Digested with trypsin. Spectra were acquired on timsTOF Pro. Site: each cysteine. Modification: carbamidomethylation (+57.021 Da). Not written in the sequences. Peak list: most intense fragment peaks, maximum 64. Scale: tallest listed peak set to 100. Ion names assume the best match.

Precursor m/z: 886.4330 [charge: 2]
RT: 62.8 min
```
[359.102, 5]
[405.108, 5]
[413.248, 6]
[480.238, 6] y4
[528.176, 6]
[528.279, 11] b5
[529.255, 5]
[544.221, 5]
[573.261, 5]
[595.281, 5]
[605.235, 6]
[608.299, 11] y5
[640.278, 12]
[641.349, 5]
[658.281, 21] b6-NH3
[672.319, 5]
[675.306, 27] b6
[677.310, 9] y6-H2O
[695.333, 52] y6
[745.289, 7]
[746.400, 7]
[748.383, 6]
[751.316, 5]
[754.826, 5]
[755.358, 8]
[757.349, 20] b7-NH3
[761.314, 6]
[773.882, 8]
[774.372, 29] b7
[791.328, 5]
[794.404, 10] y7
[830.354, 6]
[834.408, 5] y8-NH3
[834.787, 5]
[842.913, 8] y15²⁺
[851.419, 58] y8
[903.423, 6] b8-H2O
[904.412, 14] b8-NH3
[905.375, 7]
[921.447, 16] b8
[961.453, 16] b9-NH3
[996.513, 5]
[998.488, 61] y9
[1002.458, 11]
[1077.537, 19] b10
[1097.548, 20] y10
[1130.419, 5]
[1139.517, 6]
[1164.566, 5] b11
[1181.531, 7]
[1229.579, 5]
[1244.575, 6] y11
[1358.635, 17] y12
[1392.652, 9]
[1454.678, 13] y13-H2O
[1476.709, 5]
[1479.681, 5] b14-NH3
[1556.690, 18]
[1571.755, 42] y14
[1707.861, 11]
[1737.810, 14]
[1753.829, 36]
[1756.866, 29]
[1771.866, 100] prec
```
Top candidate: SLVNNM[+15.9949]VFGVSQGFEK 99%
Monoisotopic mass: 1770.8611 Da
Precursor error: -5.4 ppm
Bond coverage: 11 of 15